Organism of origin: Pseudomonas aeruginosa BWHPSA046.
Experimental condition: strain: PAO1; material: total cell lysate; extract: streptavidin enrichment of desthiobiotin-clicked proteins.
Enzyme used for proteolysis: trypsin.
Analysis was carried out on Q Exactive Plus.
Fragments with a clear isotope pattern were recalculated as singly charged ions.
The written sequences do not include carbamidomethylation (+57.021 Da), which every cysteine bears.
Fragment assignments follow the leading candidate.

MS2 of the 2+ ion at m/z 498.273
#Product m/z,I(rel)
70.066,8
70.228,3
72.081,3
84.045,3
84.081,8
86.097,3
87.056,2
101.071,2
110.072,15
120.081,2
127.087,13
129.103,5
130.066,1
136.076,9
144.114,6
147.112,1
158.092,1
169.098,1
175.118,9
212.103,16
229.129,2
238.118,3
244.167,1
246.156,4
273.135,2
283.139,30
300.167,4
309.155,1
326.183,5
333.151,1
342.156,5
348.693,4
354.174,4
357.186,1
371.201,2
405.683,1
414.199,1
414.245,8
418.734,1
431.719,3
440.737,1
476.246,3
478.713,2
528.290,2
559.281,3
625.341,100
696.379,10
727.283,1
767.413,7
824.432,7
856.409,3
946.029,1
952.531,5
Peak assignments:
m/z 70.066: Imm-P
m/z 87.056: Imm-N
m/z 144.114: a1
m/z 158.092: y1-NH3
m/z 169.098: int(AP)
m/z 175.118: y1
m/z 212.103: b2-NH3
m/z 229.129: b2
m/z 246.156: y2
m/z 283.139: b3-NH3
m/z 300.167: b3
m/z 309.155: int(PNP)
m/z 348.693: y7^2+
m/z 354.174: b4-NH3
m/z 371.201: b4
m/z 414.245: y4
m/z 528.290: y5
m/z 625.341: y6
m/z 696.379: y7
m/z 767.413: y8
m/z 824.432: y9
Top hit: K(carb)GAAPNPAAR (80%) / (carb)-KGAAPNPAAR (10%)
These differ only in where the modification sits.
Taxon: Pseudomonas aeruginosa